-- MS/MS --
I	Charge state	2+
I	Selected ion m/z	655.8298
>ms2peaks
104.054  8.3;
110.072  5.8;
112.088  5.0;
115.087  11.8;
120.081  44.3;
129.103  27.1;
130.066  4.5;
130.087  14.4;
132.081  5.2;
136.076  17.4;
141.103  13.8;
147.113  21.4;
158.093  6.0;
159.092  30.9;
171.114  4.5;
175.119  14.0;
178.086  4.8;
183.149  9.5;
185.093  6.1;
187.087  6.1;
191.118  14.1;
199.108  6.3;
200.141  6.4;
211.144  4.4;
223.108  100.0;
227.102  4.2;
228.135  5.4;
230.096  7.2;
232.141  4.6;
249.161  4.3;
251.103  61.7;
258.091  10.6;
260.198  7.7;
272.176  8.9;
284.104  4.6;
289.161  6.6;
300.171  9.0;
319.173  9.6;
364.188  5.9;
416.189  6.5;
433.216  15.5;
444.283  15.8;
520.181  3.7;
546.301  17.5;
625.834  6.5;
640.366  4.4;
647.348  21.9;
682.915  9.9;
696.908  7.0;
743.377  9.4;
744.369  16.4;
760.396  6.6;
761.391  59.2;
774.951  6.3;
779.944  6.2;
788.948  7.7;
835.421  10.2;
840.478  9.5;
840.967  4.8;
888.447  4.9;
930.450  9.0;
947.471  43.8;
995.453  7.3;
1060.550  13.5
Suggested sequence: SYLWNTLNSGR
Posterior probability: 0.99
PTMs: none
Calculated monoisotopic mass: 1309.6415 Da
Explained intensity: 57%
Bonds covered: 9 of 10
Protein match: Citrate synthase (tca-2, V5IQA3)
Residues: 334-344
Taxon: Neurospora crassa
Stretches of unproven order: S1-Y2
Peak annotations: immonium R-17 = 112.088; immonium Y = 136.076; y1-17 = 158.093; immonium W = 159.092; y1 = 175.119; int LN-28 = 200.141; a2 = 223.108; int LN = 228.135; y2 = 232.141; b2 = 251.103; int LW-28 = 272.176; int LW = 300.171; y3 = 319.173; b3 = 364.188; y4-17 = 416.189; y4 = 433.216; y5 = 546.301; y6 = 647.348; y7-18 = 743.377; y7-17 = 744.369; y7 = 761.391; y8-17 = 930.450; y8 = 947.471; y9 = 1060.550

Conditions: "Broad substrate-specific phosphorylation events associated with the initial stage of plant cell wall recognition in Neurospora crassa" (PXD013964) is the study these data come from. Taxonomy: Neurospora crassa. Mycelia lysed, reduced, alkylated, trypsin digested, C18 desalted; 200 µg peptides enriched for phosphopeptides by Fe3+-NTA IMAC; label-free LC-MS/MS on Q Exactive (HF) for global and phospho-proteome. The peptides result from digestion with trypsin.